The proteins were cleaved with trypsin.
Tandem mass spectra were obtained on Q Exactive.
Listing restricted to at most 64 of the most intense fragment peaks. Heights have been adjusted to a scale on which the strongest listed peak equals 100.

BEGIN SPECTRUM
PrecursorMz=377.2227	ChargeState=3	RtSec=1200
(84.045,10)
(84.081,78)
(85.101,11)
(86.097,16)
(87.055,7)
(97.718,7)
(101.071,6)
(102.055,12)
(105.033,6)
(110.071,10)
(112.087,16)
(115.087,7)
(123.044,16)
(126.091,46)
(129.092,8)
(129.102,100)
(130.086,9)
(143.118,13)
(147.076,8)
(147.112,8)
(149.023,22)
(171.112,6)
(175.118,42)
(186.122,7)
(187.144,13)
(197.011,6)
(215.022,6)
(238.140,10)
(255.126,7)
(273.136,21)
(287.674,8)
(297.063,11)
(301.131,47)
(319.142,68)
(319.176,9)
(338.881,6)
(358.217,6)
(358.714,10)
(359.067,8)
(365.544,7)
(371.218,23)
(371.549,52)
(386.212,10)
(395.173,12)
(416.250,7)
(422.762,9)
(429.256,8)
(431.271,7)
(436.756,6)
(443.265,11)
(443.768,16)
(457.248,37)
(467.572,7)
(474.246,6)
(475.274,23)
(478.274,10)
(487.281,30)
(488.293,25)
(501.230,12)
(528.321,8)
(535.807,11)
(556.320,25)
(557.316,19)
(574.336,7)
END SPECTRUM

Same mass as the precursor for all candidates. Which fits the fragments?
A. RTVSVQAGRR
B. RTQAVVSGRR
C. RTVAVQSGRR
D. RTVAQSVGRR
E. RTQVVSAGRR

Candidate B.

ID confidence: 0.99
Assigned peaks:
84.045  Imm-Q-NH3
101.071  Imm-Q
112.087  Imm-R-NH3
175.118  y1
238.140  y4++
287.674  y5++
358.217  a3
371.218  parent-H2O+++
371.549  parent-NH3+++
386.212  b3
429.256  a4
436.756  y8++
457.248  b4
475.274  y4
478.274  b9++
487.281  y9++
528.321  a5
556.320  b5
557.316  y5-NH3
574.336  y5